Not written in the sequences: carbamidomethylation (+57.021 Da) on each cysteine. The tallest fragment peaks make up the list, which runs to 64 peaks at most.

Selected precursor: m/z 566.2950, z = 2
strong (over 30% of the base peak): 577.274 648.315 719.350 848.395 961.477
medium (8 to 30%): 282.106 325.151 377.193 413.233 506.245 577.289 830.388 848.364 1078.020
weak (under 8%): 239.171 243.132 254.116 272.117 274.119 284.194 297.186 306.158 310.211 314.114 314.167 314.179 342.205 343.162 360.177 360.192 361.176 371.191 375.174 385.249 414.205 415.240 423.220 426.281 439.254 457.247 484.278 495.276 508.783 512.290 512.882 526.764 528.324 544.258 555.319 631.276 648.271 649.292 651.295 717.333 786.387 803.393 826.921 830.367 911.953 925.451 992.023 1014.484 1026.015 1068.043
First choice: AVLEAAAEAMR
Posterior probability: 0.99
Chemical formula: C47H82N14O16S; Monoisotopic mass: 1130.5754 Da; Matched intensity: 64%; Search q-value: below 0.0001; Observed mass: 1130.575 Da; Order not shown by the fragments: A1-V2, M10-R11
Peak annotations: 243.13 [LE internal]; 284.19 [b3]; 306.16 [y2]; 343.16 [EAAA internal]; 360.18 [y7 2+]; 377.19 [y3]; 413.23 [b4]; 484.28 [b5]; 506.25 [y4]; 555.32 [b6]; 577.27 [y5]; 631.28 [y6-NH3]; 648.32 [y6]; 719.35 [y7]; 830.39 [y8-H2O]; 848.40 [y8]; 961.48 [y9]

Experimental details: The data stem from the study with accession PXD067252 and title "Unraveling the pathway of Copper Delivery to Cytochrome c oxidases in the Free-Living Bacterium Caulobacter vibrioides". This one is from Caulobacter vibrioides NA1000. Digest: trypsin. Note that the instrument was timsTOF Pro.